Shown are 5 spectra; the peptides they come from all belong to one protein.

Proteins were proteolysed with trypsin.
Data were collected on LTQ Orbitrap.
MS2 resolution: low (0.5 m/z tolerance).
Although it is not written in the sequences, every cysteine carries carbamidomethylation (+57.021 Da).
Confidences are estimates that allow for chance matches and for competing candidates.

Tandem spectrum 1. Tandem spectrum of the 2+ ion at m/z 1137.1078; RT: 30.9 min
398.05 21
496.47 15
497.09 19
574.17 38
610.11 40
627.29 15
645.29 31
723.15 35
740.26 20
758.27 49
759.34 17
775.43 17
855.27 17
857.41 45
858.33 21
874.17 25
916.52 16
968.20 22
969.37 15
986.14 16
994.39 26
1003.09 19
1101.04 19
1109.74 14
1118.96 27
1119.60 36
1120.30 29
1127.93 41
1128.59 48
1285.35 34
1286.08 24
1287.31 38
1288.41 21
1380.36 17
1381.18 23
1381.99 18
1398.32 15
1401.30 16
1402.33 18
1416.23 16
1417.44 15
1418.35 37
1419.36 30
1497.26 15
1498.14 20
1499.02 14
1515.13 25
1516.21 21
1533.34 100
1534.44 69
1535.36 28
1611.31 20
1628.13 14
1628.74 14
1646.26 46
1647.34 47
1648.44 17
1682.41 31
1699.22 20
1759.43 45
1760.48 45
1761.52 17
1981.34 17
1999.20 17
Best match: QASGAVLLDMDDTVVLATVVGAK
ID confidence: almost certain
Assigned peaks:
1533.34: y15
1534.44: y15 isotope
758.27: y8
857.41: y9
1127.93: prec-H2O++
610.11: b7-NH3
574.17: y6
1287.31: y13
1418.35: y14
723.15: b8-NH3
645.29: y7
1419.36: y14 isotope
968.20: b10-H2O
398.05: b5-NH3
858.33: y9 isotope
1288.41: y13 isotope
740.26: b8
497.09: b6-NH3
855.27: b9
759.34: y8 isotope
986.14: b10
627.29: b7 or y7-H2O
1628.74: b16

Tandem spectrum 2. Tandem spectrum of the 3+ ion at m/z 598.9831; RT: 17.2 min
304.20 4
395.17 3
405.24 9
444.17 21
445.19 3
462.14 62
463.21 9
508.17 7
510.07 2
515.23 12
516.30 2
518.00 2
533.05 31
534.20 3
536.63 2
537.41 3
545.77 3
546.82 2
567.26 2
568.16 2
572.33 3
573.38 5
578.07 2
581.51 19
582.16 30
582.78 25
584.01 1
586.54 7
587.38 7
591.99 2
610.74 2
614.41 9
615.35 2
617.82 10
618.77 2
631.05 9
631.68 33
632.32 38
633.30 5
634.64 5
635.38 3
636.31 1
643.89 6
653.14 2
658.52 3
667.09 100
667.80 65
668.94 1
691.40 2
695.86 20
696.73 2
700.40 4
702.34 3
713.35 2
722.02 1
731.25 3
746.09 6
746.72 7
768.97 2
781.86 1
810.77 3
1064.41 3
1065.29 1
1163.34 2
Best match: AQLAHSDLDLVVAGTER
ID confidence: almost certain
Assigned peaks:
667.09: b13++
462.14: y4
632.32: y6
631.68: b12++
533.05: y5 or b10++
582.16: b11++
444.17: y4-H2O
695.86: b14++
515.23: y5-H2O
614.41: y6-H2O
405.24: y3
463.21: y4 isotope
633.30: y6 isotope
304.20: y2
731.25: y7
1064.41: b10
516.30: y5-H2O isotope
1065.29: b10 isotope

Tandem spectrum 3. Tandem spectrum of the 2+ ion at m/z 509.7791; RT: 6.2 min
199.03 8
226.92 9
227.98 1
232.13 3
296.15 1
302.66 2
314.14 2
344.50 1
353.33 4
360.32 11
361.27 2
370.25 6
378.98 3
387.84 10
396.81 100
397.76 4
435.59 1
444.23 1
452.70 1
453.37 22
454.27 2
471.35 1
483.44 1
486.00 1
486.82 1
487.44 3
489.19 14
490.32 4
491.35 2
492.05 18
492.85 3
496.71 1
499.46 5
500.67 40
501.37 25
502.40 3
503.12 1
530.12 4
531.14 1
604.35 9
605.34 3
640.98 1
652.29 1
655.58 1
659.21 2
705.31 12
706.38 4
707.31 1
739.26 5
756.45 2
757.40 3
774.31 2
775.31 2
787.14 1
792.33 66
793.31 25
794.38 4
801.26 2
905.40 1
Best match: LLSTDEKGR
ID confidence: almost certain
Assigned peaks:
396.81: y7++
792.33: y7
500.67: prec-H2O++
793.31: y7 isotope
453.37: y8++
489.19: y4
705.31: y6
360.32: y3
387.84: y7-H2O++
604.35: y5
226.92: b2
199.03: a2
490.32: y4 isotope
706.38: y6 isotope
353.33: y6++
530.12: b5
605.34: y5 isotope
232.13: y2
361.27: y3 isotope
314.14: b3
531.14: b5 isotope

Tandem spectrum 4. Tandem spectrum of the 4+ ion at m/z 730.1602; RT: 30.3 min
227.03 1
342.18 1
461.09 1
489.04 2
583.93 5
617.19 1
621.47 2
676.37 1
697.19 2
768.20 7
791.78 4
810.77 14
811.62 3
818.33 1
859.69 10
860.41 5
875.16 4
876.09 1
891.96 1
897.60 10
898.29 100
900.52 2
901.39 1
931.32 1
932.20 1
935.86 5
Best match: LLDFGAIVNILPGKDGLLHISEIANER
ID confidence: almost certain
Assigned peaks:
898.29: y25+++
810.77: y23+++ or b23+++
859.69: y24+++ or b17-H2O++
875.16: y16++
697.19: y19+++

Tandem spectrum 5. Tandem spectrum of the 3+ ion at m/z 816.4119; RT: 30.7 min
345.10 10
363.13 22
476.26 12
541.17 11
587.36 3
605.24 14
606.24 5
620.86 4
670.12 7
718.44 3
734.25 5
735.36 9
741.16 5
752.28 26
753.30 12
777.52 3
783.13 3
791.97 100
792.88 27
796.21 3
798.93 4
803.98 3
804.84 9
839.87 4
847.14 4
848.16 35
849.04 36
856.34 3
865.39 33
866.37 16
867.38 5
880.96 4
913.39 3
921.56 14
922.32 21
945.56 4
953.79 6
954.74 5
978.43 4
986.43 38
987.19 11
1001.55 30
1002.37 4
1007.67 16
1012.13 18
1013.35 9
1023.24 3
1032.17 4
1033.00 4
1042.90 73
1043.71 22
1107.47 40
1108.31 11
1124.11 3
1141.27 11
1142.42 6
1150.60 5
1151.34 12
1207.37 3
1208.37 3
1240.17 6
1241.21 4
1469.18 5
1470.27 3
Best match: LAEAGVEADGVEVDNILFELESK
ID confidence: almost certain
Assigned peaks:
791.97: b16++
1042.90: b20++
1107.47: b21++
986.43: b19++
848.16: b17++
865.39: y7
752.28: y6
363.13: y3
922.32: b18++
866.37: y7 isotope
605.24: y5
476.26: y4
753.30: y6 isotope
1151.34: b22++
541.17: b6
345.10: y3-H2O
735.36: b15++ or y6-NH3
670.12: b7
953.79: y17++
741.16: b8
734.25: y6-H2O
606.24: y5 isotope
1032.17: y19++
978.43: y8
620.86: b13++
856.34: b9
718.44: y12++
913.39: b10

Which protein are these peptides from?
Polyribonucleotide nucleotidyltransferase (pnp, B2U7R6, Ralstonia pickettii).

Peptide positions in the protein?
QASGAVLLDMDDTVVLATVVGAK (28-50), AQLAHSDLDLVVAGTER (170-186), LAEAGVEADGVEVDNILFELESK (283-305), LLDFGAIVNILPGKDGLLHISEIANER (634-660), LLSTDEKGR (678-686).

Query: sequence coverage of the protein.
Together they cover 99 out of 724 residues (14%).